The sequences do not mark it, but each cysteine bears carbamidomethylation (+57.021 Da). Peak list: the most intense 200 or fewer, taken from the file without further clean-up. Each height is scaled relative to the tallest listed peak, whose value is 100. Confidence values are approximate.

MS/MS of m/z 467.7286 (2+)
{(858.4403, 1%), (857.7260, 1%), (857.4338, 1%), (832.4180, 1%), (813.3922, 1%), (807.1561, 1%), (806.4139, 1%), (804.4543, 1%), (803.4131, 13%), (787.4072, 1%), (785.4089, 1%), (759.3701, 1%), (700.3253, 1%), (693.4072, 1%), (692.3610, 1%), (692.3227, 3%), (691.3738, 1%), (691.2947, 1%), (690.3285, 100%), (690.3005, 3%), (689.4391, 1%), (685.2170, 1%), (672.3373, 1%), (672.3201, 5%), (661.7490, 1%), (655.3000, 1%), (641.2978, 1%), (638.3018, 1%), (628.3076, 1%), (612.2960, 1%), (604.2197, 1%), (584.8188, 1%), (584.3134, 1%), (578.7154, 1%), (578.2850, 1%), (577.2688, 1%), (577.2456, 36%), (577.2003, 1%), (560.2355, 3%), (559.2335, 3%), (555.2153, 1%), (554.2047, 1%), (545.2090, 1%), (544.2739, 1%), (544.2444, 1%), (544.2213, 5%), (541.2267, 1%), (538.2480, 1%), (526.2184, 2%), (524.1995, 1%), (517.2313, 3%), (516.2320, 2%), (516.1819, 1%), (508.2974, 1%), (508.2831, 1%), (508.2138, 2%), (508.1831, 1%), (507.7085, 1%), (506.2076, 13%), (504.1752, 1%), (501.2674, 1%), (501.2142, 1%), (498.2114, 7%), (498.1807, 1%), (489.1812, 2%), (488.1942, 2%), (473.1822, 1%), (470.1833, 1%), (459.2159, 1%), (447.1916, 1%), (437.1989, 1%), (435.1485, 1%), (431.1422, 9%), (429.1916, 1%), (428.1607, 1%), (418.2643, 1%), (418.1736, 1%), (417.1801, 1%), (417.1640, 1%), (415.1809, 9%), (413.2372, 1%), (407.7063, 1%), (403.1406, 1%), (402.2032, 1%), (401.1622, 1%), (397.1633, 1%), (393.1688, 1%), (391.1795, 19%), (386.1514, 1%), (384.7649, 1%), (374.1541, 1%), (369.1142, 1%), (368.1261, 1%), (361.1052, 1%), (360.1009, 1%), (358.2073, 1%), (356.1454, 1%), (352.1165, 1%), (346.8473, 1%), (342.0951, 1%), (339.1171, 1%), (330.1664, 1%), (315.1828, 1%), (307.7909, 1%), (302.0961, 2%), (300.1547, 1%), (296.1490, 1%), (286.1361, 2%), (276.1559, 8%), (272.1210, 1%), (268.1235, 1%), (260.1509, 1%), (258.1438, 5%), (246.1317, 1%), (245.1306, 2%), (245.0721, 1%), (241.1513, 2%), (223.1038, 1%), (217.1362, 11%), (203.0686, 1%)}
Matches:
1) MILADDEK (confidence 0.99)
Calculated monoisotopic mass: 933.4477 Da; Cleavages seen: 6 of 7; Protein match: Pyruvate, phosphate dikinase (CCNA_01538, A0A0H3C7L8); Position in protein: 598-605; Measured neutral mass: 933.443 Da; Order not fixed by the main ion series: E7-K8
Fragment annotation:
- 276.1559: y2
- 391.1795: y3
- 506.2076: y4
- 577.2456: y5
- 690.3285: y6
- 803.4131: y7
- 245.1306: b2
- 544.2739: b5
- 258.1438: y2-H2O
- 374.1541: y3-NH3
- 488.1942: y4-H2O
- 489.1812: y4-NH3
- 559.2335: y5-H2O
- 672.3201: y6-H2O
- 785.4089: y7-H2O
- 641.2978: b6-H2O
- 217.1362: a2
- 459.2159: precursor-NH3 2+
- 300.1547: internal-LAD
- 302.0961: internal-ADD
- 342.0951: internal-DDE-H2O
- 360.1009: internal-DDE
- 413.2372: internal-ILAD
- 415.1809: internal-LADD
- 431.1422: internal-ADDE

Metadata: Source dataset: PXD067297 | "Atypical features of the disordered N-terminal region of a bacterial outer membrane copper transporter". Species of origin: Caulobacter vibrioides NA1000. Experimental condition: strain: NA1000; medium: PYE. Proteins were proteolysed with trypsin. Instrument of acquisition: timsTOF Pro.